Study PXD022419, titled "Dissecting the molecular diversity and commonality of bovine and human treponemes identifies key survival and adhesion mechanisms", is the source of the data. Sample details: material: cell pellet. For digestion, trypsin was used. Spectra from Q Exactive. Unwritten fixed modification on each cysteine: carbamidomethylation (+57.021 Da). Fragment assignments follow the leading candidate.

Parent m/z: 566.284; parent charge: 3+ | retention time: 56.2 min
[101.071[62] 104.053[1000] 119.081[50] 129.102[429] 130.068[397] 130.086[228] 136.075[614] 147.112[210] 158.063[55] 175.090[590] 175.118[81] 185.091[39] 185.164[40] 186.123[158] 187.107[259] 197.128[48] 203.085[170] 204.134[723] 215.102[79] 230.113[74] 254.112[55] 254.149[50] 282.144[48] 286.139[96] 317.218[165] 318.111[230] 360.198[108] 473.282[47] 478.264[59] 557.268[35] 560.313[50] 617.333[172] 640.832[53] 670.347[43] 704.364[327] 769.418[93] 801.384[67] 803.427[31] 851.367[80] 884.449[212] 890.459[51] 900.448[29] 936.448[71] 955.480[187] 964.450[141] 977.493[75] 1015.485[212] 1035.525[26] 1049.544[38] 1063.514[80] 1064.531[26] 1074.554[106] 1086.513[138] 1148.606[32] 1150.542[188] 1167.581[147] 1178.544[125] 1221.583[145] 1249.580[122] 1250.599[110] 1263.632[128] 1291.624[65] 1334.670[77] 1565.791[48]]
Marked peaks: 147.112: y1, 204.134: y2, 317.218: y3, 1167.581: y10, 640.832: y11++, 1565.791: y14, 203.085: b2, 318.111: b3, 1086.513: b10, 129.102: y1-H2O, 130.086: y1-NH3, 186.123: y2-H2O, 187.107: y2-NH3, 1150.542: y10-NH3, 1263.632: y11-NH3, 175.090: a2, 215.102: int DV, 286.139: int ADV, 104.053: imm(M), 136.075: imm(Y)
Assignment: MADVIGIRDDMYIGK [99%]
Modifications: none; Calculated monoisotopic mass: 1695.8324 Da; Matched intensity: 58%; Bond coverage: 9 of 14